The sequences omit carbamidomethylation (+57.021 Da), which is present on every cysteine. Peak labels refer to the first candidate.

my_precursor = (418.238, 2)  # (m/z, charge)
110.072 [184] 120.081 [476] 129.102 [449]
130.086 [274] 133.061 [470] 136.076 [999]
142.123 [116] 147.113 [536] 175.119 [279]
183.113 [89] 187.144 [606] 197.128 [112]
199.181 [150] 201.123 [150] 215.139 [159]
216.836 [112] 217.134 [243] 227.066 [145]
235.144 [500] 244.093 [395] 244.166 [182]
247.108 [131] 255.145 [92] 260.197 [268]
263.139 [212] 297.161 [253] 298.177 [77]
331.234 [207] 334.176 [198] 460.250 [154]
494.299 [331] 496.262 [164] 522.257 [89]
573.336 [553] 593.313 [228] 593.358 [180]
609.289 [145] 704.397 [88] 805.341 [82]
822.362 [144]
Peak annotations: 175.12 is y1, 460.25 is y4, 573.34 is y5, 263.14 is b2, 255.15 is y2-NH3, 235.14 is a2, 136.08 is imm. Y
Leading candidate: YVLTSPR [95%]
Modified residues: none
Chemical formula: C38H62N10O11
Intensity explained: 27%
Bonds covered: 3 of 6
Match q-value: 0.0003
Source protein: Coiled-coil domain-containing protein 177 (CCDC177, Q9NQR7)
Location: 89-95
Protein's organism: Homo sapiens
Order taken from the database: Y1-V2, T4-P6

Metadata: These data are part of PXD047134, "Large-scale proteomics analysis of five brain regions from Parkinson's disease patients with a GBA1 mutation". Organism(s): Homo sapiens. Sample details: material: brain tissue; clinical group: idiopathic Parkinson's disease. The protein sample was treated with trypsin for digestion. Peptides were fragmented with HCD and the spectra were recorded on Q Exactive HF.